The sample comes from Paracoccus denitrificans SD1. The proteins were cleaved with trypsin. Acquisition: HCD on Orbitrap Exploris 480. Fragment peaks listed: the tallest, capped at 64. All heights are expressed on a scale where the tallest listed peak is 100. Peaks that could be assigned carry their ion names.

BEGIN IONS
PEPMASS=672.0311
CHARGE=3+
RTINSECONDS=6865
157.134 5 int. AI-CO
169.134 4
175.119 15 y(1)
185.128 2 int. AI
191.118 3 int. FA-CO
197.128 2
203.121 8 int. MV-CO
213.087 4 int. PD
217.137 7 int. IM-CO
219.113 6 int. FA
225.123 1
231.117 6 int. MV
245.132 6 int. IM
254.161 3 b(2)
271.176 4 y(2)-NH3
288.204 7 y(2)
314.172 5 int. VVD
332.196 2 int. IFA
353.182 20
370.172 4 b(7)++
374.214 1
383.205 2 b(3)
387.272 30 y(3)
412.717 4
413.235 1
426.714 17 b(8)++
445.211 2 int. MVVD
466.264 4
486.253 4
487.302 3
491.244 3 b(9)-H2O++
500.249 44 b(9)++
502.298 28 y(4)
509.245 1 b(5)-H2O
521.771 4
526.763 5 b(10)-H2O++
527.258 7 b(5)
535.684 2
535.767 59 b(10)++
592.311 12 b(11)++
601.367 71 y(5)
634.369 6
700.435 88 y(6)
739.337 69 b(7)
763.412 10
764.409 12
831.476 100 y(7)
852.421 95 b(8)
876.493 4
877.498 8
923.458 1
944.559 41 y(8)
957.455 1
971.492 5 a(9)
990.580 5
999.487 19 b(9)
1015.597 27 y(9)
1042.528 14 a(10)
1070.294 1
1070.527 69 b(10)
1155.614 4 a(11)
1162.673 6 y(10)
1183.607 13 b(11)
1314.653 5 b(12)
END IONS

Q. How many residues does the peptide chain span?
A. Length: 18 residues.

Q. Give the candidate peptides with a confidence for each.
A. RPEGSPDIFAIMVVDVLR [99%]

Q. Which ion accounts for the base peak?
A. The peak at m/z 831.476 is y(7): the last 7 residues (MVVDVLR), charge 1+.

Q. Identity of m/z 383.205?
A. The ion b(3) accounts for m/z 383.205: the first 3 residues (RPE), charge 1+.